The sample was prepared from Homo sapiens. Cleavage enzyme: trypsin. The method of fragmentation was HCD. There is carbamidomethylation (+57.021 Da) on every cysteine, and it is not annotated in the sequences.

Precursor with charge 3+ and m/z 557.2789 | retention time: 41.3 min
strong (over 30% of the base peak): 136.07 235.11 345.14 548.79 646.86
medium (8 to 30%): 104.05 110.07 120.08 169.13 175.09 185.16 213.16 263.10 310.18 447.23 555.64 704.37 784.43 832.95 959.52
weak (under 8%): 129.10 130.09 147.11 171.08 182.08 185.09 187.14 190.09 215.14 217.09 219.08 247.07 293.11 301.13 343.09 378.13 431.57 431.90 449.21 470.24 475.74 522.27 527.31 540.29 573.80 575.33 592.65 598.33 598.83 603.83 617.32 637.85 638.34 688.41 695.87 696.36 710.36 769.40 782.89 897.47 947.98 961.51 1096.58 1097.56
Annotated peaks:
147.11 → y1 +K
310.18 → y2 +Y
447.23 → y3 +H
575.33 → y4 +K
688.41 → y5 +I
959.52 → y8 +GDV
1096.58 → y9 +H
548.79 → y9^2+
598.33 → y10^2+ +V
646.86 → y11^2+ +P
431.57 → y11^3+
704.37 → y12^2+ +D
263.10 → b2 +DF
378.13 → b3 +D
129.10 → y1-H2O
130.09 → y1-NH3
637.85 → y11-H2O^2+
638.34 → y11-NH3^2+
235.11 → a2
185.16 → int. VI-CO
213.16 → int. VI
301.13 → int. HY
449.21 → int. DPVH
110.07 → imm. H
120.08 → imm. F
136.07 → imm. Y
598.83 → y10^2+ isotope
Potential peptides: {"DFDPVHGDVIKHYK": "99%"}
PTMs: none
Theoretical neutral mass: 1668.8260 Da
Error: -6.7 ppm
Cleavages seen: 10 of 13
Stretches of unproven order: D1-F2, G7-V9